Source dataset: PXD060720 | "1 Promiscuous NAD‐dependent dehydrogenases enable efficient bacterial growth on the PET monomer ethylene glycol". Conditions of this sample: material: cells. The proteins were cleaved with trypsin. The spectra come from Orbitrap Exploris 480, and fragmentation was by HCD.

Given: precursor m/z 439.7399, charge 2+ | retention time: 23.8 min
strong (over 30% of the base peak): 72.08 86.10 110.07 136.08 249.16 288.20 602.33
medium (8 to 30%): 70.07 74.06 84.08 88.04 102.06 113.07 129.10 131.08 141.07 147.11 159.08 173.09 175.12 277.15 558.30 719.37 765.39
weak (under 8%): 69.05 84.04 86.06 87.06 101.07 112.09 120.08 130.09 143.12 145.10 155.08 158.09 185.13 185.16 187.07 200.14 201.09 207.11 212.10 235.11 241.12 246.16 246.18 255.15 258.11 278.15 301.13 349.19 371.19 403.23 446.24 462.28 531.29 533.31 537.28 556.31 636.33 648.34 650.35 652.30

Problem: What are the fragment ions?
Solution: [(175.12, "y1"), (288.20, "y2"), (403.23, "y3"), (531.29, "y4"), (602.33, "y5"), (765.39, "y6"), (277.15, "b2"), (158.09, "y1-NH3"), (249.16, "a2"), (207.11, "internal-YA-CO"), (235.11, "internal-YA"), (84.04, "imm(Q-NH3)"), (86.10, "imm(L/I)"), (88.04, "imm(D)"), (101.07, "imm(Q)"), (112.09, "imm(R-NH3)"), (136.08, "imm(Y)")]

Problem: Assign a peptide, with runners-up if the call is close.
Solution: LYAQDIR
Probability correct: 0.99
Other candidates: none in contention

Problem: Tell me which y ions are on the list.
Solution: y1, y2, y3, y4, y5 and y6.